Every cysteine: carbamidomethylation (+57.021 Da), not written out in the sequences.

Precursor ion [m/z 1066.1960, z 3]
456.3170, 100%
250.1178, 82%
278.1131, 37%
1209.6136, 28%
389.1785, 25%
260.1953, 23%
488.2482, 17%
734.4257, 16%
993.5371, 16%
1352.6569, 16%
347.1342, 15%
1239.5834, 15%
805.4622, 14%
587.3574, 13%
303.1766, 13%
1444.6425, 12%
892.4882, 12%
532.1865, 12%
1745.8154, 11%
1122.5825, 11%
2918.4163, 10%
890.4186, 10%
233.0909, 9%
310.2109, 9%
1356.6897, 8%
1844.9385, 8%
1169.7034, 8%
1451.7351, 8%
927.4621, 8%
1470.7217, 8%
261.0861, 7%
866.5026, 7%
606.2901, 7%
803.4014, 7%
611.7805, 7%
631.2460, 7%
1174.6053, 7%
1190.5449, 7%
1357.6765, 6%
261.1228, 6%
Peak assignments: y2 +LK (260.20); y4 +PV (456.32); y5 +M (587.36); y6 +F (734.43); y7 +A (805.46); y8 +S (892.49); y9 +T (993.54); y10 +E (1122.58); y11 +S (1209.61); y12 +F (1356.69); y13 +N (1470.72); y16 +STS (1745.82); y17 +V (1844.94); b2 +NY (278.11); b11 (1239.58); b12 +I (1352.66); b13 +V (1451.74); b2-NH3 (261.09); b3-H2O (347.13); b11-NH3 2+ (611.78); a2 (250.12); internal-PVL (310.21)
Best match: NYSEGLTVHTHIVSTSNFSETSAFMPVLK (0.99)
Monoisotopic mass: 3195.5547 Da
Bonds covered: 15 of 28
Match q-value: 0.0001
Protein: Protein transport protein Sec31A (Sec31a, Q9Z2Q1)
Protein positions: 1210-1238
Protein's organism: Rattus norvegicus
Observed mass: 3195.566 Da
Residues the ladder does not order: N1-Y2, S3-H11, S14-S16, P26-V27, L28-K29

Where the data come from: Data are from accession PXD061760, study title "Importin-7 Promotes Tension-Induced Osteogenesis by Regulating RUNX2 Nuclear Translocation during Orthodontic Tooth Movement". The sample under study is from Rattus norvegicus. The sample: material: bone marrow mesenchymal stem cells (lysate); pull-down: anti-IPO7 antibody; extract: immunoprecipitate. Digestion of the proteins employed trypsin. Instrument: Q Exactive. Multiply charged fragments may be listed at their singly charged m/z, since the data were charge-deconvoluted.